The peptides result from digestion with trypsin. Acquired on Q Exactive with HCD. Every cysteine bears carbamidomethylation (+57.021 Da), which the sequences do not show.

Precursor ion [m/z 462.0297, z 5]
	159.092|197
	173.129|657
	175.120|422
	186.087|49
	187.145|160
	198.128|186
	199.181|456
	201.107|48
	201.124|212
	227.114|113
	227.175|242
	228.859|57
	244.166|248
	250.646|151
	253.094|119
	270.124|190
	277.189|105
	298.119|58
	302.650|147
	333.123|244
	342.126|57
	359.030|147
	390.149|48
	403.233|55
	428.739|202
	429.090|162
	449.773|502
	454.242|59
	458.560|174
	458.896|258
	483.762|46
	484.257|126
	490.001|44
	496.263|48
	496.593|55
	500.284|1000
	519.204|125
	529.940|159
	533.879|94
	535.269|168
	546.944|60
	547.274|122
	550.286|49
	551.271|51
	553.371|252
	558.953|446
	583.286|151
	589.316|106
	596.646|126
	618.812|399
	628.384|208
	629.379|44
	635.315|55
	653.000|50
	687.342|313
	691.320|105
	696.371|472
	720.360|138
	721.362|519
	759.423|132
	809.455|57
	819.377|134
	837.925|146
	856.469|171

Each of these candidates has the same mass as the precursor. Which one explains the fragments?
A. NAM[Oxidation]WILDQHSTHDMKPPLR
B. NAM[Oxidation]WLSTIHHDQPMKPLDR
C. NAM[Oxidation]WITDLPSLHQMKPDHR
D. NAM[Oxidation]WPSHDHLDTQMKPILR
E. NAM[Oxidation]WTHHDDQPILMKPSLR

B, NAM[Oxidation]WLSTIHHDQPMKPLDR. A count of matched b and y ions gives 9 for A, 21 for B, 7 for C, 5 for D and 5 for E.

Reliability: 99%
Assigned peaks:
* 175.12 = y1
* 403.23 = y3
* 500.28 = y4
* 250.65 = y4 2+
* 628.38 = y5
* 759.42 = y6
* 856.47 = y7
* 428.74 = y7 2+
* 550.29 = y9 2+
* 618.81 = y10 2+
* 687.34 = y11 2+
* 458.56 = y11 3+
* 496.26 = y12 3+
* 529.94 = y13 3+
* 837.93 = y14 2+
* 558.95 = y14 3+
* 596.65 = y15 3+
* 186.09 = b2
* 333.12 = b3
* 519.20 = b4
* 635.32 = b16 3+
* 483.76 = y8-H2O 2+
* 484.26 = y8-NH3 2+
* 173.13 = internal-LS-CO
* 201.12 = internal-LS
* 253.09 = internal-HD
* 159.09 = imm W
* 458.90 = y11 3+ 13C
* 496.59 = y12 3+ 13C